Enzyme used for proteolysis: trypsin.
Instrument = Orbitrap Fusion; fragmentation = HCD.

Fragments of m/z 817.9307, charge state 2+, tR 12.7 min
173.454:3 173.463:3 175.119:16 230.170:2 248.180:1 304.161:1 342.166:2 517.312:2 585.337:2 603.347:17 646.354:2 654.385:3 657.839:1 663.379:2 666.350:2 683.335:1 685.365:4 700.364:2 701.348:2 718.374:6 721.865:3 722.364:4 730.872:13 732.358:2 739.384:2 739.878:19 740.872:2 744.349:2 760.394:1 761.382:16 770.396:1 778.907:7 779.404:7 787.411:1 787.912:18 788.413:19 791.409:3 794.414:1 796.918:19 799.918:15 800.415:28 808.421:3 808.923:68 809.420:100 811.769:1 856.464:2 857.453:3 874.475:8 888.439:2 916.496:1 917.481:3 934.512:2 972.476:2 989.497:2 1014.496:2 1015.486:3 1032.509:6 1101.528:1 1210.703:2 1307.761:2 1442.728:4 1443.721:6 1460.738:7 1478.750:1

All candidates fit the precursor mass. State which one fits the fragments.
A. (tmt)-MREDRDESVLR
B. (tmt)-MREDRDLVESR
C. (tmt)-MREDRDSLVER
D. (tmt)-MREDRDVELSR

Candidate C. Ion types: b and y; matched: 12 for A, 12 for B, 14 for C and 12 for D.

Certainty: firm
Ions assigned: 175.119: y1; 230.170: tag ion; 304.161: y2; 517.312: b2; 585.337: y5-H2O; 603.347: y5; 646.354: b3; 657.839: b9-NH3 2+; 666.350: b9 2+; 700.364: y6-H2O; 701.348: y6-NH3; 718.374: y6; 721.865: b10-H2O 2+; 722.364: b10-NH3 2+; 730.872: b10 2+; 744.349: b4-NH3; 761.382: b4; 808.923: prec-H2O 2+; 809.420: prec-NH3 2+; 856.464: y7-H2O; 857.453: y7-NH3; 874.475: y7; 917.481: b5; 972.476: y8-NH3; 989.497: y8; 1014.496: b6-H2O; 1015.486: b6-NH3; 1032.509: b6; 1101.528: b7-H2O; 1442.728: b10-H2O; 1443.721: b10-NH3; 1460.738: b10